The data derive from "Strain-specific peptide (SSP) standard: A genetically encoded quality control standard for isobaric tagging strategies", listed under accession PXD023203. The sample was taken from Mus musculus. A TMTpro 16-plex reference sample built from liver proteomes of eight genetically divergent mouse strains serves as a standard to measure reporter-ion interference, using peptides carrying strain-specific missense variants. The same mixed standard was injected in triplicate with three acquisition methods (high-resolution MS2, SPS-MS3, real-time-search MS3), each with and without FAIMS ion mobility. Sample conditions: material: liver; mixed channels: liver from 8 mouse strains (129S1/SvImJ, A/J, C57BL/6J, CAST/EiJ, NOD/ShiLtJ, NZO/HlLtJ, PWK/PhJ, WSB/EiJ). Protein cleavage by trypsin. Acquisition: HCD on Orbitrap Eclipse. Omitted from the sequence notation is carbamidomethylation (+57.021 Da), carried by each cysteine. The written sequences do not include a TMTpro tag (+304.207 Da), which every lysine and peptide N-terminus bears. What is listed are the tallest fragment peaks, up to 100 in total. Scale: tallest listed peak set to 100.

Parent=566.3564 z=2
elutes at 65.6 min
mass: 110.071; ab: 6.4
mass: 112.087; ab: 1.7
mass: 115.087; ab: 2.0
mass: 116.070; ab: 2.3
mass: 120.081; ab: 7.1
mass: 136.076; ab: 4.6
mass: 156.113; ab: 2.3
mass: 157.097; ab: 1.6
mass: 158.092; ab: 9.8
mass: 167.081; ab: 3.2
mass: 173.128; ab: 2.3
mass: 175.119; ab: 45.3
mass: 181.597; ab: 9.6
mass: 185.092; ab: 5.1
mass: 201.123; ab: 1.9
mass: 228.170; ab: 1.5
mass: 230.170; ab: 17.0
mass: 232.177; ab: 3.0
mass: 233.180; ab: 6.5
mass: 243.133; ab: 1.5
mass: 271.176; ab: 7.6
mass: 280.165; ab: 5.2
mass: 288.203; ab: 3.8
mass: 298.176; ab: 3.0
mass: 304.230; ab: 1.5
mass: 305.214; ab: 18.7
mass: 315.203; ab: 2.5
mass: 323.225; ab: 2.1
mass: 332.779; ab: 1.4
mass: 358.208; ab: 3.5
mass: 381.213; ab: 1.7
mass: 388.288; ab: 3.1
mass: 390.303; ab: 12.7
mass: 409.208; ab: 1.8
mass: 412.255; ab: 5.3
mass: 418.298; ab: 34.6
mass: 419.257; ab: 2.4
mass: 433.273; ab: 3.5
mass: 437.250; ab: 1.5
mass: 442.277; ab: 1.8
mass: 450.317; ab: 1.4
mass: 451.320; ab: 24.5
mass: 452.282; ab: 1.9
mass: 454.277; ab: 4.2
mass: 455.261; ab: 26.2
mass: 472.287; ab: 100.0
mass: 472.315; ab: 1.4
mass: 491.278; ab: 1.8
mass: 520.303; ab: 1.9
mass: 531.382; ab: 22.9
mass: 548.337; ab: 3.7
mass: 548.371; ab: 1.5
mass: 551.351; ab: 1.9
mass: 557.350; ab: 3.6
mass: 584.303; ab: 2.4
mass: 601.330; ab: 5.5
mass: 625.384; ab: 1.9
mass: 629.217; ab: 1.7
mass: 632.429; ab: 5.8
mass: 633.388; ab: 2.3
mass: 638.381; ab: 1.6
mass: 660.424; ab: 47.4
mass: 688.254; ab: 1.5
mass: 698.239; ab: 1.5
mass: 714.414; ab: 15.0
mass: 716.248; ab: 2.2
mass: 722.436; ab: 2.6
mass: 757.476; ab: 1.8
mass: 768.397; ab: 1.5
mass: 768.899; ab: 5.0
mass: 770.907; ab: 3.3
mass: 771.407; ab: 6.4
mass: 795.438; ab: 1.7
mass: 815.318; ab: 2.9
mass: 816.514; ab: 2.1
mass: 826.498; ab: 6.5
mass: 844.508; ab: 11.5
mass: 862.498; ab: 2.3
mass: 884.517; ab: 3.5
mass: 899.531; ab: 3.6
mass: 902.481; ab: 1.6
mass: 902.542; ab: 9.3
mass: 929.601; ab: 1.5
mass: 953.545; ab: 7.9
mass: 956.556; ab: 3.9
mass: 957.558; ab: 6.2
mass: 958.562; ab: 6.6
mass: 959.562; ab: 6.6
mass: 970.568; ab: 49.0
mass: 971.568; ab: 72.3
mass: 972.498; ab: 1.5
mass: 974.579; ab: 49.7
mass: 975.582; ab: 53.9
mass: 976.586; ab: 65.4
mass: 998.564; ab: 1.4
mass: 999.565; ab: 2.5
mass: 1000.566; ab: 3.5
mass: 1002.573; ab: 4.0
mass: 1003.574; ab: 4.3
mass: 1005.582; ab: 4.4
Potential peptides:
1. LLEPLSR (likely)
Fragment annotation:
- 175.119: y1 +R
- 472.287: y4 +PLS
- 601.330: y5 +E
- 714.414: y6 +L
- 418.298: b1 +L
- 531.382: b2 +L
- 660.424: b3 +E
- 757.476: b4 +P
- 158.092: y1-17
- 358.208: y3-17
- 454.277: y4-18
- 455.261: y4-17
- 584.303: y5-17
- 390.303: a1
- 632.429: a3
- 557.350: parent-18^2
- 280.165: int(PLS-18)
- 298.176: int(PLS)
- 112.087: imm R-17
- 305.214: tag ion